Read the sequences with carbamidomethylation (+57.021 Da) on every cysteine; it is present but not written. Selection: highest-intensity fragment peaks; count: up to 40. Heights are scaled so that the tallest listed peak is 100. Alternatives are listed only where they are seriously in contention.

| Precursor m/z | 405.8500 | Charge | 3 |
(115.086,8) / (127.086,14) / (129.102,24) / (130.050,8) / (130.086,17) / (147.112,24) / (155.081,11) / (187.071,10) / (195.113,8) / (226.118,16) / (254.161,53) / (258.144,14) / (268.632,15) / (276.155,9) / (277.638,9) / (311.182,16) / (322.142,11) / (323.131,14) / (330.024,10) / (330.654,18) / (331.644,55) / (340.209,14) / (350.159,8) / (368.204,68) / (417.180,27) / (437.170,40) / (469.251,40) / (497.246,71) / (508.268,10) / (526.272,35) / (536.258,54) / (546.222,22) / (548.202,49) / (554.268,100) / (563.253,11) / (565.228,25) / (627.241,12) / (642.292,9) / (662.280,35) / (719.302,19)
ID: RPGGEGPQ[+0.9840]CEK
Est. probability: 90%
Theoretical neutral mass: 1214.5350 Da
Matched intensity: 78%
Protein's organism: Homo sapiens
Measured neutral mass: 1214.528 Da
Fragment matches:
(115.086,8) ? / (127.086,14) int PG-28 / (129.102,24) y1-18 / (130.050,8) ? / (130.086,17) y1-17 / (147.112,24) y1 / (155.081,11) int PG / (187.071,10) int GE / (195.113,8) ? / (226.118,16) ? / (254.161,53) b2 / (258.144,14) y2-18 / (268.632,15) b6-18^2+ / (276.155,9) y2 / (277.638,9) b6^2+ / (311.182,16) b3 / (322.142,11) ? / (323.131,14) y5-17^2+ / (330.024,10) ? / (330.654,18) ? / (331.644,55) y5^2+ / (340.209,14) a4 / (350.159,8) ? / (368.204,68) b4 / (417.180,27) ? / (437.170,40) ? / (469.251,40) a5 / (497.246,71) b5 / (508.268,10) ? / (526.272,35) a6 / (536.258,54) b6-18 / (546.222,22) ? / (548.202,49) y4-17 / (554.268,100) b6 / (563.253,11) ? / (565.228,25) y4 / (627.241,12) ? / (642.292,9) ? / (662.280,35) y5 / (719.302,19) y6

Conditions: Organism of origin: Homo sapiens. Peptides were generated by digestion with trypsin. Precursor fragmentation: HCD.